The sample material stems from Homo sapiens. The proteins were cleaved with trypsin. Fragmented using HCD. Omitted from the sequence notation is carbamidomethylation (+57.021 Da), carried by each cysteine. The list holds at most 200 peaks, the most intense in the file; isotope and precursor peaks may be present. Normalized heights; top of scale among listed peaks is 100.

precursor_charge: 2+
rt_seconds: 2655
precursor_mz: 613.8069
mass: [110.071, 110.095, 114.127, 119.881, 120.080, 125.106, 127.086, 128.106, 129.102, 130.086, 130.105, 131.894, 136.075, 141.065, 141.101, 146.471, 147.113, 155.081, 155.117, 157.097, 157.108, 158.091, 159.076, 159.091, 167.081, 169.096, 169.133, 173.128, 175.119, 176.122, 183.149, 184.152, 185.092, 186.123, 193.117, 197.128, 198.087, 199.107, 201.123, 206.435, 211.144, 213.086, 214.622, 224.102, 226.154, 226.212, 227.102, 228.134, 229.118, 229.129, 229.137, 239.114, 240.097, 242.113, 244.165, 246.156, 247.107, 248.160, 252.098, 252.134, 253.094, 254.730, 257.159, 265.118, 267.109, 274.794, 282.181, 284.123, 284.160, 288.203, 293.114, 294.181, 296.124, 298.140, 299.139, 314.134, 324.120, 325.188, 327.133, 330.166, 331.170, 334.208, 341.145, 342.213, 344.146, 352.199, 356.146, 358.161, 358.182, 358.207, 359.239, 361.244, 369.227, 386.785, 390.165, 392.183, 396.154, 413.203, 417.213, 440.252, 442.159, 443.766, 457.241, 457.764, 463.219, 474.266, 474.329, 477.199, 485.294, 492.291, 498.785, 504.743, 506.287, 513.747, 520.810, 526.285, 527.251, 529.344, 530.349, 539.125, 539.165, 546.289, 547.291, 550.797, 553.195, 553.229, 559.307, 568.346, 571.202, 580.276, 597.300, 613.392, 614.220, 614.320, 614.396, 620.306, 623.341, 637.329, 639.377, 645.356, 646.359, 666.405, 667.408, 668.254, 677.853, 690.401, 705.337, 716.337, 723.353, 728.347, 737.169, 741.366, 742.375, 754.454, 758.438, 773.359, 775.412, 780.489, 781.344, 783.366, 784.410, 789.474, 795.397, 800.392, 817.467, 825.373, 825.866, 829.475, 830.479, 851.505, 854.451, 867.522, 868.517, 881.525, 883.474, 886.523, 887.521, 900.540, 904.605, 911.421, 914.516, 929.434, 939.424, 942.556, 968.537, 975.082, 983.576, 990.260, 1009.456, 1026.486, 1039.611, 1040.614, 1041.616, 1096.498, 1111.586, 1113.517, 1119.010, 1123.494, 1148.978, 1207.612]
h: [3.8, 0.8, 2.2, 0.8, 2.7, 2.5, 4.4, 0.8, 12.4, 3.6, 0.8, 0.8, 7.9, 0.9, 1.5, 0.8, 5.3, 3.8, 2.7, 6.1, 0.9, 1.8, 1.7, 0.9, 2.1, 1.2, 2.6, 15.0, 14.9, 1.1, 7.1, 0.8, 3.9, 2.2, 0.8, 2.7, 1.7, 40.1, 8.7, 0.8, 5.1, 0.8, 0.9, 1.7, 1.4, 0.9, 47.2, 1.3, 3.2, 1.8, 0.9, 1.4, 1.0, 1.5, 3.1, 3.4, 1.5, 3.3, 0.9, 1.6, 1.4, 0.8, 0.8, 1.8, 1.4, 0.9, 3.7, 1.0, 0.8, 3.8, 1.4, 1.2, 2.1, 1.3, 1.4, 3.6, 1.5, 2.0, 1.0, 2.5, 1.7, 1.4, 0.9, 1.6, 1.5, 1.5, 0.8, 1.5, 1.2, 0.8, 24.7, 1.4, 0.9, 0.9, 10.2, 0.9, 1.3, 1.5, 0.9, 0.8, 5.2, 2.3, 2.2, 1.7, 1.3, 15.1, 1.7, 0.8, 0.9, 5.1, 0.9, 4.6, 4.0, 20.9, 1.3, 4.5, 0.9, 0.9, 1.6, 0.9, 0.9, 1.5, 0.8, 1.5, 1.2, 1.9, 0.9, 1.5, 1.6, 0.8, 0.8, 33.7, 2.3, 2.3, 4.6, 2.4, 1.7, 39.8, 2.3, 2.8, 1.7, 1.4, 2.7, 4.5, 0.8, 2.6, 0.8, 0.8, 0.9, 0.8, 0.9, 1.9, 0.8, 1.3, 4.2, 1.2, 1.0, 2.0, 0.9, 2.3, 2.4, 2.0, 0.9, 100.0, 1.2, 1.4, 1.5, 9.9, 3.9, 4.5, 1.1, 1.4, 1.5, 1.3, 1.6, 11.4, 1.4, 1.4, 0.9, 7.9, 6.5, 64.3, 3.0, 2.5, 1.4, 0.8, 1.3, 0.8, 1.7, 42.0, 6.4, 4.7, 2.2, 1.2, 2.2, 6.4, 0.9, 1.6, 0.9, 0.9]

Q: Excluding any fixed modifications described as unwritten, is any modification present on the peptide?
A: None to report.

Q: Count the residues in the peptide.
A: 10 amino acid residues.

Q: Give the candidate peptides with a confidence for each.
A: LSPEYYDLAR
ID confidence: 99%

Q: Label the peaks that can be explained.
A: 136.075 Y immonium; 157.097 SP-CO internal; 157.108 y1-H2O; 158.091 y1-NH3; 167.081 SP-H2O internal; 173.128 a2; 175.119 y1; 176.122 y1 isotope; 185.092 SP internal; 199.107 PE-CO internal; 201.123 b2; 227.102 PE internal; 229.118 DL internal; 229.129 y2-NH3; 246.156 y2; 265.118 EY-CO internal; 293.114 EY internal; 296.124 SPE-H2O internal; 299.139 YY-CO internal; 314.134 SPE internal; 327.133 YY internal; 342.213 y3-NH3; 359.239 y3; 390.165 PEY internal; 392.183 y6-NH3^2; 442.159 YYD internal; 457.241 y4-NH3; 463.219 YDLA internal; 474.266 y4; 477.199 SPEY internal; 504.743 y8-H2O^2; 513.747 y8^2; 553.229 PEYY internal; 571.202 EYYD internal; 620.306 y5-NH3; 637.329 y5; 668.254 PEYYD internal; 781.344 PEYYDL internal; 783.366 y6-NH3; 800.392 y6; 911.421 y7-H2O; 929.434 y7; 1009.456 y8-NH3; 1026.486 y8; 1096.498 y9-NH3; 1113.517 y9

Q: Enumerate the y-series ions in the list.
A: y1, y2, y3, y4, y5, y6, y7, y8 and y9.

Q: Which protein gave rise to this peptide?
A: Granulysin (GNLY, P22749), residues 24 to 33.

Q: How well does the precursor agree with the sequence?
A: The calculated m/z comes out at 613.8062, for an error of +1.1 ppm.

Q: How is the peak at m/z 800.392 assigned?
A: The signal at m/z 800.392 is annotated y6: the last 6 residues (YYDLAR), charge 1+.